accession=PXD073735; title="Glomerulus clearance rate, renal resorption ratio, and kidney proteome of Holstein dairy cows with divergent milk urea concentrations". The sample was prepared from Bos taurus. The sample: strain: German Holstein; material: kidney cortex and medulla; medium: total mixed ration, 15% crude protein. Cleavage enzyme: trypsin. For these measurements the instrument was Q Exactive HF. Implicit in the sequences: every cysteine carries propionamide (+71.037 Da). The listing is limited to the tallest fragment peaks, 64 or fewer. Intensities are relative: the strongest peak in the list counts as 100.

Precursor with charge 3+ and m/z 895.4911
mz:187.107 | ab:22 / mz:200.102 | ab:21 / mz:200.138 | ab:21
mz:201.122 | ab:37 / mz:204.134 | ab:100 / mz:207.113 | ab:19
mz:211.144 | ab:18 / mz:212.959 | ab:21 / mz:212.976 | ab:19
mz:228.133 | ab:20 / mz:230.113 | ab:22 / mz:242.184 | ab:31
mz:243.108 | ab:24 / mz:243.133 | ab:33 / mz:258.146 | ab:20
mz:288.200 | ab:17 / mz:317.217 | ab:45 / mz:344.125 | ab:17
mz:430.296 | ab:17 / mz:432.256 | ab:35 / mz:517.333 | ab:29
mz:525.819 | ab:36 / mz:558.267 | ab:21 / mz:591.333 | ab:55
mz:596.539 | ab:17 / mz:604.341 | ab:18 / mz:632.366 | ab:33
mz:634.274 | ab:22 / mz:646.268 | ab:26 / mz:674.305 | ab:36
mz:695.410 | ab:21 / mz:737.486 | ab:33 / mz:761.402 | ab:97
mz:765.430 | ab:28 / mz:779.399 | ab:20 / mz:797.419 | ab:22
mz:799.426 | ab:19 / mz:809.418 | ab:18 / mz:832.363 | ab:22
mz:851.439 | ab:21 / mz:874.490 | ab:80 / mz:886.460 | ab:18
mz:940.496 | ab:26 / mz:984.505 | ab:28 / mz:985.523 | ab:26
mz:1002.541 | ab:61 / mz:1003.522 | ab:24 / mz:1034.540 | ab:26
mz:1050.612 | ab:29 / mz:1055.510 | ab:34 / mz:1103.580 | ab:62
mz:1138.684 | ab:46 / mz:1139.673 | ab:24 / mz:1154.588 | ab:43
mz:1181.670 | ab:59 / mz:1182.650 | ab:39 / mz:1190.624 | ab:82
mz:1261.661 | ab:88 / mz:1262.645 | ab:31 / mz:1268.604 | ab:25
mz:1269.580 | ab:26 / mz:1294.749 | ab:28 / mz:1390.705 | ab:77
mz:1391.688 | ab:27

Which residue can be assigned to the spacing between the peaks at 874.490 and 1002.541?
Here the gap is 128.051, a match for glutamine (Q) with its residue mass of 128.059.

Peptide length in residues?
Residues: 25.

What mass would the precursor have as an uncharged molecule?
The expression (m/z − 1.00728) × 3 evaluates to 2683.451 Da.

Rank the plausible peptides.
1. KLPLTALAQNMLEASTQLEDSLLGK 99%

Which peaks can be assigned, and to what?
204.13 [y2+] | 317.22 [y3+] | 430.30 [y4+] | 517.33 [y5+] | 632.37 [y6+] | 761.40 [y7+] | 874.49 [y8+] | 1002.54 [y9+] | 1103.58 [y10+] | 1190.62 [y11+] | 1261.66 [y12+] | 1390.71 [y13+] | 242.18 [b2+] | 737.49 [b7+] | 1050.61 [b10+] | 525.82 [b10++] | 1181.67 [b11+] | 591.33 [b11++] | 1294.75 [b12+] | 187.11 [y2-NH3+] | 985.52 [y9-NH3+] | 200.10 [int. AQ] | 201.12 [int. SL] | 211.14 [int. LP] | 230.11 [int. TQ] | 243.11 [int. QN] | 243.13 [int. LE]